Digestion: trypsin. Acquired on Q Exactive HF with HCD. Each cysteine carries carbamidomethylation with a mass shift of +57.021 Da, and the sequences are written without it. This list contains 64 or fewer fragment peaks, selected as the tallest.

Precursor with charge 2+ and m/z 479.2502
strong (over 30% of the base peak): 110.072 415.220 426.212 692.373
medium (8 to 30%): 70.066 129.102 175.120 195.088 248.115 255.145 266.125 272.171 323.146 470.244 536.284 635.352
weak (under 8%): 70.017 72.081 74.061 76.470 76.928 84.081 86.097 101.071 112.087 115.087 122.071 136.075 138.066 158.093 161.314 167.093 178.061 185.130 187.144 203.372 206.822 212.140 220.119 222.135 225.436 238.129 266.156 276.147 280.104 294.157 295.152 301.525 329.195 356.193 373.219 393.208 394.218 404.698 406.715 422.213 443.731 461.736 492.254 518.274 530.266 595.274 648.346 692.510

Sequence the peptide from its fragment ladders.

Precursor: m/z 479.2502; charge: 2+; neutral mass: 956.486 Da.

y ions read from the C-terminal end; the starting point is water plus a proton (19.018):
y1 175.120: +156.102 = R
y2 272.171: +97.051 = P
y3 373.219: +101.048 = T
y4 536.284: +163.065 = Y
y5 635.352: +99.068 = V
y6 692.373: +57.021 = G
Going from the last y ion to the whole peptide (MH+): 265.12 = a gap (could be H + Q, in either order)

b ladder from the N-terminus, baseline proton = 1.007:
b? 266.125: +265.118 = a gap (could be H + Q, in either order)
b? 323.146: +57.021 = G
b? 422.213: +99.067 = V

That gives [gap 265.118]GVYTPR; these steps do not settle the rest.

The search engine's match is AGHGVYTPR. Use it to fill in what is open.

265.118 Da is AGH, whose residues add up to 265.117.
Calculated mass 956.483 Da; observed 956.486 Da.

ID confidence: near certain, 99%
Annotation:
mz,ion
70.066,immonium P
72.081,immonium V
74.061,immonium T
101.071,a2
110.072,immonium H
112.087,immonium R-17
136.075,immonium Y
158.093,y1-17
167.093,internal-GH-28
175.120,y1
195.088,internal-GH
238.129,a3
248.115,b3-18
255.145,y2-17
266.125,b3
272.171,y2
294.157,internal-HGV
295.152,a4
323.146,b4
356.193,y3-17
373.219,y3
394.218,a5
415.220,y7^2
422.213,b5
443.731,y8^2
470.244,p-18^2
518.274,y4-18
536.284,y4
635.352,y5
692.373,y6